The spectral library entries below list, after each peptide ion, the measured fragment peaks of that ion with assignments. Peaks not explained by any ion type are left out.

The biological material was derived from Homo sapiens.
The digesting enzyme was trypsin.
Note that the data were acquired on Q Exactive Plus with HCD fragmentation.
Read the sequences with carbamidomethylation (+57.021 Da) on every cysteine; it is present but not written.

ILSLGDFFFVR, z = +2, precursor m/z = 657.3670
120.081 324 immonium F
173.128 303 internal-LS-CO
175.119 236 y1
199.180 692 a2
201.123 162 internal-LS
227.175 384 b2
258.144 58 internal-SLG
296.196 188 b3-H2O
314.207 155 b3
421.251 63 y3
568.322 69 y4
715.390 520 y5
830.421 152 y6
887.442 569 y7
1000.530 227 y8
1070.521 73 y9-NH3
1087.557 999 y9
1200.630 133 y10
Confidence: 99%

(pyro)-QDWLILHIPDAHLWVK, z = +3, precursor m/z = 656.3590
110.071 610 immonium H
129.102 316 y1-H2O
130.086 197 y1-NH3
147.113 325 y1
159.092 999 immonium W
364.235 885 internal-ILH
385.149 226 a3
395.134 203 b3-H2O
413.145 619 b3
432.259 180 y3
477.316 180 internal-LILH
526.229 274 b4
534.265 255 internal-PDAHL
545.345 183 y4
753.447 177 y6
965.518 865 y8
1078.605 159 y9
Confidence: 99%